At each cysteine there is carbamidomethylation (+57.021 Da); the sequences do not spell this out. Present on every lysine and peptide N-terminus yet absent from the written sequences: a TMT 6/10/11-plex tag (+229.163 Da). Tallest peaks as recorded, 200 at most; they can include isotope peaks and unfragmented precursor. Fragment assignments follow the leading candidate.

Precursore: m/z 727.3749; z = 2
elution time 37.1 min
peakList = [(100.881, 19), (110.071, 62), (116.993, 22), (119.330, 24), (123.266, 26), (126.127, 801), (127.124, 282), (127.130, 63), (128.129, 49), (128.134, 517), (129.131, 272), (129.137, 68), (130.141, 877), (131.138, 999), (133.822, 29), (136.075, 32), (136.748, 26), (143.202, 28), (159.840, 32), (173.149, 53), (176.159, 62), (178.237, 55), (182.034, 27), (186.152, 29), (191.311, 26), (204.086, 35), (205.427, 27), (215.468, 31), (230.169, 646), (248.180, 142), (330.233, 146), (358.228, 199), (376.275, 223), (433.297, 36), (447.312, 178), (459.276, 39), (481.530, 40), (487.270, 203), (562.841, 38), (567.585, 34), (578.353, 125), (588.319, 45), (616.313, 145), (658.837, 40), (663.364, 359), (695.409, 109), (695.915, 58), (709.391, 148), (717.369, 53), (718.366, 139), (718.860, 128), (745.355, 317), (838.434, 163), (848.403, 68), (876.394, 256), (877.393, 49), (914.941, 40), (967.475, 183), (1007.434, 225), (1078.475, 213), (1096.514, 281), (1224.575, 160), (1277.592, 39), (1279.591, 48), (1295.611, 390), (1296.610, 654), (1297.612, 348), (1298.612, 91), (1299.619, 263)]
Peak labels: 376.275 = y1 +K, 447.312 = y2 +A, 578.353 = y3 +M, 709.391 = y4 +M, 838.434 = y5 +E, 967.475 = y6 +E, 1096.514 = y7 +E, 358.228 = b1 +Q, 487.270 = b2 +E, 616.313 = b3 +E, 745.355 = b4 +E, 876.394 = b5 +M, 1007.434 = b6 +M, 1078.475 = b7 +A, 330.233 = a1, 459.276 = a2, 588.319 = a3, 848.403 = a5, 718.366 = p-H2O^2+, 230.169 = cleaved tag, 126.127 = reporter, 127.124 = reporter, 127.130 = reporter, 128.129 = reporter, 128.134 = reporter, 129.131 = reporter, 129.137 = reporter, 130.141 = reporter, 131.138 = reporter, 877.393 = b5 13C
Peptide candidates:
1) QEEEMMAK (prob. 99%)
Calculated monoisotopic mass: 1452.7358 Da | Bond coverage: 7 of 7 | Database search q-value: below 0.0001 | Source protein: Myosin-9 (MYH9, A0ABI7YXZ1) | Location: 864-871 | Protein's organism: Felis catus | Observed mass: 1452.735 Da

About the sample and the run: The origin of the sample is Felis catus. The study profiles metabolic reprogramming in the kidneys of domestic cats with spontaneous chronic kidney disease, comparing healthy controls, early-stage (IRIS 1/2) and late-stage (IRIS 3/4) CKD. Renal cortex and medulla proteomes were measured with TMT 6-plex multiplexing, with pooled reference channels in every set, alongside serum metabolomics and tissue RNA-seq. Conditions of this sample: material: kidney cortex. Protein cleavage by trypsin. The instrument was Orbitrap Fusion Lumos.